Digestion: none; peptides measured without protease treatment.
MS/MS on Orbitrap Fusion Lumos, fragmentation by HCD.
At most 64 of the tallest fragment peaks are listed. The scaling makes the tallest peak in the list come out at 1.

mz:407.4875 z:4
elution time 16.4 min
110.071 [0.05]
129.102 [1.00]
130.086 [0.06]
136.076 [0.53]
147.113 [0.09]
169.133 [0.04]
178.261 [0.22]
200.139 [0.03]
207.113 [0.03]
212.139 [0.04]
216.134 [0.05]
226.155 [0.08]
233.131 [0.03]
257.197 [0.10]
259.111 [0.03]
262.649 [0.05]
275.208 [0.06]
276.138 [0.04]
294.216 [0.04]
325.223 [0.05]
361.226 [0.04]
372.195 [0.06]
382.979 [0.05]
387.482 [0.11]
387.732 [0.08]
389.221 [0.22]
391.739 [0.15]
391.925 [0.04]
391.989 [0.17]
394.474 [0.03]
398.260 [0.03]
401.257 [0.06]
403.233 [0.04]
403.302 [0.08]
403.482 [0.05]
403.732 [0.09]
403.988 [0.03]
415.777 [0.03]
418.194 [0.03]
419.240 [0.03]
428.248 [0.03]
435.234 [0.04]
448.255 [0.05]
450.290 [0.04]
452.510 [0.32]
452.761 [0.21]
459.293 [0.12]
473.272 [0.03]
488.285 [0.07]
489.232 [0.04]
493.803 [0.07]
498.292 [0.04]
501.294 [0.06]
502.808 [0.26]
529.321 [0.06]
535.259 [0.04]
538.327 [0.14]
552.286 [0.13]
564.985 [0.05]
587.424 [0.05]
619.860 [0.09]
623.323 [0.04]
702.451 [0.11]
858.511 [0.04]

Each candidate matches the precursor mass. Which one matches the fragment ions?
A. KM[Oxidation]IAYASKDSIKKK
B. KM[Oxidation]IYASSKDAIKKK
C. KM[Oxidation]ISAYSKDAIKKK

B, namely KM[Oxidation]IYASSKDAIKKK.

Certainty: very high, 99%
Peak labels: 129.102 [y1-H2O]; 136.076 [imm. Y]; 502.808 [y9^2+]; 389.221 [b3]; 538.327 [y10^2+]; 552.286 [b4]; 459.293 [y8^2+]; 702.451 [y6]; 257.197 [y2-H2O]; 619.860 [y11^2+]; 403.732 [parent-NH3^4+ iso2]; 147.113 [y1]; 403.302 [y3]; 493.803 [y9-H2O^2+]; 488.285 [b4-CH4SO]; 275.208 [y2]; 130.086 [y1-NH3]; 372.195 [b3-NH3]; 529.321 [y10-H2O^2+]; 587.424 [y5]; 325.223 [b3-CH4SO]; 403.482 [parent-NH3^4+ iso1]; 294.216 [y5^2+]; 276.138 [b2]; 403.233 [parent-NH3^4+]; 535.259 [b4-NH3]; 212.139 [b2-CH4SO]; 450.290 [y8-H2O^2+]; 623.323 [b5]; 361.226 [a3]; 428.248 [internal-KDAI]; 418.194 [internal-SSKD]; 415.777 [y7^2+]; 259.111 [b2-NH3]